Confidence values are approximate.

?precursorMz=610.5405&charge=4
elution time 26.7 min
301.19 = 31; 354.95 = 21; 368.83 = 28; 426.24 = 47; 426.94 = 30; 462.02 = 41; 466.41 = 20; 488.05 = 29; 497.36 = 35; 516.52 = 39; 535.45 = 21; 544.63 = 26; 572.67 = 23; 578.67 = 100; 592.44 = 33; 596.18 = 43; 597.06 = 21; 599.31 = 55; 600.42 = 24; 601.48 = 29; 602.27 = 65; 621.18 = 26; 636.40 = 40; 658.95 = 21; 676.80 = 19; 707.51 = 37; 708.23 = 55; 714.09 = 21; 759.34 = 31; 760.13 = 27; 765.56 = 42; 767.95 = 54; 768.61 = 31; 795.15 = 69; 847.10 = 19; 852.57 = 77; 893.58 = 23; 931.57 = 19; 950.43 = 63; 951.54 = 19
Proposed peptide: HYQAVHDAGNDSGHGGEAGLALTR(+6) (prob. 99%)
Elemental formula: C95[13C]6H153N35O36; Precursor error: -3.7 ppm; Cleavages seen: 12 of 23; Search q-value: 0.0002; Organism: Mus musculus
Peak annotations: 466.41 = y4; 636.40 = y6; 707.51 = y7; 893.58 = y9; 950.43 = y10; 759.34 = y16^2; 795.15 = y17^2; 852.57 = y18^2; 301.19 = b2; 599.31 = b5; 368.83 = b6^2; 426.24 = b7^2; 462.02 = b8^2; 676.80 = b13^2; 497.36 = b14^3; 516.52 = b15^3; 602.27 = b18^3; 621.18 = b19^3; 658.95 = b20^3; 535.45 = b16^3 or y11-18^2; 714.09 = y22^3 or b22-18^3; 600.42 = b5 M+1; 951.54 = y10 M+1

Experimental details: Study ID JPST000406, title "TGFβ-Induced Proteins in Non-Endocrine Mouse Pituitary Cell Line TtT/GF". Species sampled: Mus musculus. Conditions of this sample: strain: TtT/GF; material: cultured cells; silac mix: vehicle (light) and TGFβ (heavy); fraction: fraction 10. Protease for the digest: trypsin. The mass spectrometer was LTQ Orbitrap. Fragment tolerance: 0.5 m/z.